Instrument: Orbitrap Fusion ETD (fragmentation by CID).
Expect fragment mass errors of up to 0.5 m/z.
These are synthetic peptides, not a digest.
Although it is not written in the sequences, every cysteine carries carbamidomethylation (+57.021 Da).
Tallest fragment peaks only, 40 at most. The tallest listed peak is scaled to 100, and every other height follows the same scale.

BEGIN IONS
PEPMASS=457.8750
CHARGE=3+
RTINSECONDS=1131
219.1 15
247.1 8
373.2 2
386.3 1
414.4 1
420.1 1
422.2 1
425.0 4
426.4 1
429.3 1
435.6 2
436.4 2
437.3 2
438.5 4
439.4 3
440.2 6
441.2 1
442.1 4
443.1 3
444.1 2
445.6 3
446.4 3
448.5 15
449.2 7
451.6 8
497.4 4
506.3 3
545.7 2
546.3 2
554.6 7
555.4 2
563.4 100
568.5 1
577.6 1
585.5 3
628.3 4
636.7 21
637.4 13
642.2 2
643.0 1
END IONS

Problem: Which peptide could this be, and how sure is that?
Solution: VFNQCSHLTEH (0.99)

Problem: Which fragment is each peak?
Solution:
- y7²⁺, 442.1
- y8²⁺ +Q, 506.3
- y9²⁺ +N, 563.4
- y10²⁺ +F, 636.7
- b2 +VF, 247.1
- a2, 219.1

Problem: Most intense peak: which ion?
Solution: Assignment for m/z 563.4: y9²⁺, i.e. the last 9 residues (NQCSHLTEH), charge 2+.

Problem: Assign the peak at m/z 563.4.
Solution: The peak at m/z 563.4 belongs to y9²⁺, i.e. the last 9 residues (NQCSHLTEH), charge 2+.

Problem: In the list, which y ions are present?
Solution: y7, y8, y9 and y10.

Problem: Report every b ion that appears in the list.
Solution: b2.